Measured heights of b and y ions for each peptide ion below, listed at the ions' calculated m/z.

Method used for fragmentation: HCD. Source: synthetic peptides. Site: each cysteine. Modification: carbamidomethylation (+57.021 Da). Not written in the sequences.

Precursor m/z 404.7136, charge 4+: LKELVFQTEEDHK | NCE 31
284.172 100.0% [y2]
758.332 71.0% [y6]
371.229 47.0% [b3]
147.113 45.0% [y1]
528.241 32.0% [y4]
484.313 30.0% [b4]
657.284 29.0% [y5]
242.186 28.0% [b2]
379.669 22.0% [y6^2+]
583.381 20.0% [b5]
886.390 6.0% [y7]
480.282 5.0% [b8^2+]

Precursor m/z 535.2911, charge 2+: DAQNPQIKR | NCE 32
641.409 100.0% [y5]
755.452 56.0% [y6]
315.130 24.0% [b3]
477.778 18.0% [y8^2+]
187.071 17.0% [b2]
175.119 13.0% [y1]
883.511 12.0% [y7]
303.214 10.0% [y2]
321.208 9.0% [y5^2+]
544.357 6.0% [y4]
416.298 4.0% [y3]
429.173 4.0% [b4]
442.259 4.0% [y7^2+]

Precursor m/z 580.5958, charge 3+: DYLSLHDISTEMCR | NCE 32
574.745 100.0% [y9^2+]
783.312 92.1% [y6]
731.345 84.2% [y12^2+]
1011.423 71.0% [y8]
279.098 52.6% [b2]
466.190 42.1% [y3]
674.803 42.1% [y11^2+]
696.280 39.5% [y5]
896.396 39.5% [y7]
595.233 36.8% [y4]
844.384 21.1% [b7]
631.287 18.4% [y10^2+]
175.119 15.8% [y1]
335.150 15.8% [y2]
1148.482 13.2% [y9]
392.182 5.3% [b3]
957.468 5.3% [b8]

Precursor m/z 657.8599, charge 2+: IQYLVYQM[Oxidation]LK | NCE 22
242.150 100.0% [b2]
1073.570 70.0% [y8]
698.354 37.0% [y5]
405.213 36.0% [b3]
797.423 28.0% [y6]
910.507 22.0% [y7]
518.297 13.0% [b4]
617.366 10.0% [b5]
535.291 9.0% [y4]
601.318 9.0% [y9^2+]
537.289 6.0% [y8^2+]
407.232 5.0% [y3]
147.113 4.0% [y1]
260.197 2.0% [y2]
780.429 2.0% [b6]
1168.607 1.0% [b9]

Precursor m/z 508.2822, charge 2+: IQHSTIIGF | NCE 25
223.108 100.0% [y2]
680.373 60.0% [b6]
793.457 53.0% [b7]
166.086 48.0% [y1]
850.478 19.0% [b8]
336.192 16.0% [y3]
567.289 14.0% [b5]
379.209 4.0% [b3]
340.690 3.0% [b6^2+]
466.241 3.0% [b4]
397.232 2.0% [b7^2+]
425.743 2.0% [b8^2+]

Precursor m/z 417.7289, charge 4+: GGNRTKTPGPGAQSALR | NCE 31
446.272 100.0% [y4]
435.233 59.0% [b9^2+]
512.270 42.0% [b11^2+]
175.119 39.0% [y1]
288.203 32.0% [y2]
359.240 31.0% [y3]
547.789 31.0% [b12^2+]
574.331 19.0% [y5]
400.225 13.0% [y8^2+]
358.196 11.0% [b7^2+]
614.337 11.0% [b6]
611.818 7.0% [b13^2+]
385.194 6.0% [b4]
486.242 5.0% [b5]
702.389 4.0% [y7]
223.640 3.0% [y4^2+]
341.849 3.0% [b11^3+]
869.459 3.0% [b9]
180.124 2.0% [y3^2+]
406.722 2.0% [b8^2+]
477.262 2.0% [y10^2+]
483.759 2.0% [b10^2+]
645.368 2.0% [y6]
115.050 1.0% [b2]
290.491 1.0% [b9^3+]
365.528 1.0% [b12^3+]
428.735 1.0% [y9^2+]
527.786 1.0% [y11^2+]
655.334 1.0% [b14^2+]

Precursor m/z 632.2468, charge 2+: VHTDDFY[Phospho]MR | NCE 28
1027.359 100.0% [y7]
237.135 62.0% [b2]
582.713 56.0% [y8^2+]
926.311 23.0% [y6]
696.258 18.0% [y4]
175.119 14.0% [y1]
811.284 12.0% [y5]
338.182 7.0% [b3]
549.189 3.0% [y3]

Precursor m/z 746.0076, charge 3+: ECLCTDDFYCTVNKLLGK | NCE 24
917.429 100.0% [y15^2+]
837.414 85.0% [y14^2+]
973.971 58.0% [y16^2+]
786.890 27.0% [y13^2+]
290.081 18.0% [b2]
729.376 8.0% [y12^2+]
204.134 6.0% [y2]
403.165 5.0% [b3]
671.863 4.0% [y11^2+]
516.797 3.0% [y9^2+]
598.329 3.0% [y10^2+]
1032.587 3.0% [y9]
317.218 2.0% [y3]
872.556 2.0% [y8]
1195.650 2.0% [y10]
147.113 1.0% [y1]
430.302 1.0% [y4]

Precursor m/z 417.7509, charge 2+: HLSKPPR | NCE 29
584.352 100.0% [y5]
251.150 52.0% [b2]
697.436 43.0% [y6]
369.224 21.0% [y3]
175.119 17.0% [y1]
497.319 10.0% [y4]
349.221 7.0% [y6^2+]
338.182 4.0% [b3]
272.172 2.0% [y2]